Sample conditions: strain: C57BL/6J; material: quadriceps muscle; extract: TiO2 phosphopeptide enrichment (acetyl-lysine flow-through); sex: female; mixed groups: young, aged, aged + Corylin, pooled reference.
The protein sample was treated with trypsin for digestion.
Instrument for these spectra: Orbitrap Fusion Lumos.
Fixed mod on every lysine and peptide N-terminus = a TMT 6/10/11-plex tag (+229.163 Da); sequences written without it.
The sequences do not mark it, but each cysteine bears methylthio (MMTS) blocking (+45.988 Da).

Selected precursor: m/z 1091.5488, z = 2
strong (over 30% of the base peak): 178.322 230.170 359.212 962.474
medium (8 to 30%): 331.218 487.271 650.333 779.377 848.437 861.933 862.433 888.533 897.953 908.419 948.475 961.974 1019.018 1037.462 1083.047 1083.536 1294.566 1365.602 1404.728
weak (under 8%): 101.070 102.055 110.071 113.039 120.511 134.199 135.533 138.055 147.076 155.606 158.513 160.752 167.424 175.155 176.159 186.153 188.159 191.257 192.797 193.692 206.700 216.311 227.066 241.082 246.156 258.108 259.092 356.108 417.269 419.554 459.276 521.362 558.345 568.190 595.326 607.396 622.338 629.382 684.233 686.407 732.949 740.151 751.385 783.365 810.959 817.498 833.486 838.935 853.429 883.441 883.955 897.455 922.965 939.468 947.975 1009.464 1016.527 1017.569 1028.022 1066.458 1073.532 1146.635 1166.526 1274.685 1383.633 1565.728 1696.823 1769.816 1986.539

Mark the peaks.
147.076 y1 +Q, 817.498 y5, 888.533 y6 +A, 1017.569 y7 +E, 1274.685 y9 +EQ, 359.212 b1 +E, 487.271 b2 +Q, 650.333 b3 +Y, 779.377 b4 +E, 908.419 b5 +E, 1037.462 b6 +E, 1294.566 b8 +QE, 1365.602 b9 +A, 861.933 b10^2 +K, 897.455 b11^2 +A, 961.974 b12^2 +E, 331.218 a1, 459.276 a2, 622.338 a3, 751.385 a4, 1009.464 a6, 558.345 EAK internal, 629.382 EAKA internal, 686.407 QEAK internal, 101.070 Imm-Q, 102.055 Imm-E, 230.170 intact tag

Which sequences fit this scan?
1) EQYEEEQEAKAELQ 0.99

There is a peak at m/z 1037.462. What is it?
Identity of m/z 1037.462: b6 - the first 6 residues (EQYEEE), charge 1+.

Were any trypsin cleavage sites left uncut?
missed=1; after K10.

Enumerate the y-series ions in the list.
y1, y5, y6, y7 and y9.